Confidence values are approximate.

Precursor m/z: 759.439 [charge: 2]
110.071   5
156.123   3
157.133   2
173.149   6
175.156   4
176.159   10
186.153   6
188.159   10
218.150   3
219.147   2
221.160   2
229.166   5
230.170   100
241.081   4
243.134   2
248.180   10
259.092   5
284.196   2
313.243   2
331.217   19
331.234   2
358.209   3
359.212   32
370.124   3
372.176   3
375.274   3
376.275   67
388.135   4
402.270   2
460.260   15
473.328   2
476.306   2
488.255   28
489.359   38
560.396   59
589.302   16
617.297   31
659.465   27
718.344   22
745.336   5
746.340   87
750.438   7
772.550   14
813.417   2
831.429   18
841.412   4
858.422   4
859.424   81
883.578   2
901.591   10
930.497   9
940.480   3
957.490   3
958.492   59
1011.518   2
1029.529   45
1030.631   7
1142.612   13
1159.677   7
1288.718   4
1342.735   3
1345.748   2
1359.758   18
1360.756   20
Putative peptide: [TMT6plex]-EEEELVALK[TMT6plex] [0.99]
Modifications: a TMT 6/10/11-plex tag on the N-terminus and a TMT 6/10/11-plex tag on K9 | Backbone bonds with an ion: 8 of 8 | Neutral mass: 1516.863 Da
Annotation: intact tag at 230.170 | b4 at 746.340 | b5 at 859.424 | y1 at 376.275 | y3 at 560.396 | b6 at 958.492 | b7 at 1029.529 | y2 at 489.359 | b1 at 359.212 | b3 at 617.297 | b2 at 488.255 | y4 at 659.465 | a4 at 718.344 | a1 at 331.217 | a5 at 831.429 | a3 at 589.302 | a2 at 460.260 | y5 at 772.550 | b8 at 1142.612 | y6 at 901.591 | a6 at 930.497 | y8 at 1159.677 | p-H2O²⁺ at 750.438 | y7 at 1030.631 | int. EE at 259.092 | int. EE-H2O at 241.081 | b5-H2O at 841.412 | int. EEE at 388.135 | b6-H2O at 940.480 | int. EEL at 372.176 | int. EEE-H2O at 370.124 | y6-H2O at 883.578 | b7-H2O at 1011.518 | int. EL at 243.134 | int. LVA at 284.196

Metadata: The sample under study is from Equus caballus. Sample conditions: strain: Thoroughbred; material: gluteus medius muscle; mixed groups: 5 RER-susceptible and 5 control horses in one TMT11 multiplex. Protease for the digest: trypsin. Spectrometer: Q Exactive HF.